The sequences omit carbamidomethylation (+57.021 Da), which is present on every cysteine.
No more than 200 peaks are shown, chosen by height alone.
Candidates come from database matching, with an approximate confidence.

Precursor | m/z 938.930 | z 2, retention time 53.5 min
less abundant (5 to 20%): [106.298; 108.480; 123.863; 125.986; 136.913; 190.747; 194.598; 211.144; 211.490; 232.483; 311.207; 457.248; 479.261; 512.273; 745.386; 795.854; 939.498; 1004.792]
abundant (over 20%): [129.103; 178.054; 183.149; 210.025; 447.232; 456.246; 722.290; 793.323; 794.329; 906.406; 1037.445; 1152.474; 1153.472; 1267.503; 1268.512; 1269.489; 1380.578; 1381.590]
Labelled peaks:
447.23 → y4
722.29 → y6 +CD
793.32 → y7 +A
906.41 → y8 +L
1037.45 → y9 +M
1152.47 → y10 +D
1267.50 → y11 +D
1380.58 → y12 +L
795.85 → y14++ +PL
479.26 → b6-H2O
183.15 → int. PL-CO
211.14 → int. PL
794.33 → y7 iso1
1153.47 → y10 iso1
1268.51 → y11 iso1
1381.59 → y12 iso1
Potential peptides:
#1 GTAGPLLDDMLACDQSGR (99%)
Chemical formula: C75H125N23O29S2 | Theoretical neutral mass: 1875.8455 Da | Share of listed intensity explained: 62% | Cleavages seen: 9 of 17 | Precursor neutral mass: 1875.845 Da | Residues whose order the peaks leave open: G1-G4, P5-L6, C13-D14, Q15-R18

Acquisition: Protease used: trypsin. Which instrument and fragmentation? Q Exactive and HCD.